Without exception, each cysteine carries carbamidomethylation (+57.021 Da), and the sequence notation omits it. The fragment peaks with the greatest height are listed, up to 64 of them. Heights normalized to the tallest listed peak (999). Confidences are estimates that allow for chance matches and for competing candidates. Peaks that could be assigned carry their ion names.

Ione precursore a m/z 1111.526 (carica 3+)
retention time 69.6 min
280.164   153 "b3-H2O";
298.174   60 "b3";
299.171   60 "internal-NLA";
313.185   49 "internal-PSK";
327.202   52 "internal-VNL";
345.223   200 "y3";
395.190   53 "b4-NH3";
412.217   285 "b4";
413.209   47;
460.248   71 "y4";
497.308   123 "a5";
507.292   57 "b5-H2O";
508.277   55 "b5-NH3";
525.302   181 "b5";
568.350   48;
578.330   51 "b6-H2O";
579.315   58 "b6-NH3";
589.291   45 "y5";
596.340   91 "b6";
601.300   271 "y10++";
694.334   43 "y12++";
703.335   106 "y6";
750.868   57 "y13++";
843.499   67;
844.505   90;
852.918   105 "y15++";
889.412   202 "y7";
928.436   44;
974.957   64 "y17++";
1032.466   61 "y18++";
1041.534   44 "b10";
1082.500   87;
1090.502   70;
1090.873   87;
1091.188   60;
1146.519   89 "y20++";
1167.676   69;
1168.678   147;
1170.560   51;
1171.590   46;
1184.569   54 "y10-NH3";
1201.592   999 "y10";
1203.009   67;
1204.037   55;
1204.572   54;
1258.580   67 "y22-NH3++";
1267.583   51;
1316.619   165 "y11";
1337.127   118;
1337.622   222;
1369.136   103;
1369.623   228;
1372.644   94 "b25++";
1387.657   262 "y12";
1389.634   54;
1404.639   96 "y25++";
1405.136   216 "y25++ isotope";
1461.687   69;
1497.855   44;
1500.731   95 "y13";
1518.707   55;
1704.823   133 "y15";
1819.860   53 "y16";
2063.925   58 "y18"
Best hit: PTVNLAGM(ox)QLEVDEDGFIADPSKWNEDVAR (confidence 0.99)
Modified residues: oxidation on M8; Formula: C144H222N38O51S; Calculated mass: 3331.5667 Da; Bonds covered: 18 of 29; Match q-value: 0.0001; Source protein: DsrC-like protein (Moth_1632, Q2RI05); Location: 2-31; Organism: Moorella thermoacetica; Order not shown by the fragments: P1-V3, G7-L10, E11-V12, G16-F17, P21-K23, V28-R30

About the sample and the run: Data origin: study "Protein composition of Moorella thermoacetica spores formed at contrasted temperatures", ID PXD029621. Sampled organism(s): Moorella thermoacetica ATCC 39073. Spores lysed by bead beating, proteins given a short SDS-PAGE migration and in-gel trypsin digestion; nanoLC C18 75-min gradient on a Q Exactive Plus, data-dependent HCD, label-free spectral counting. The sample: strain: ATCC 39073; material: spores; treatment: sporulation at 55 °C; medium: meat liver agar; extract: total spore protein extract. The proteins were cleaved with trypsin. Precursors were fragmented using HCD; instrument: Exactive Plus.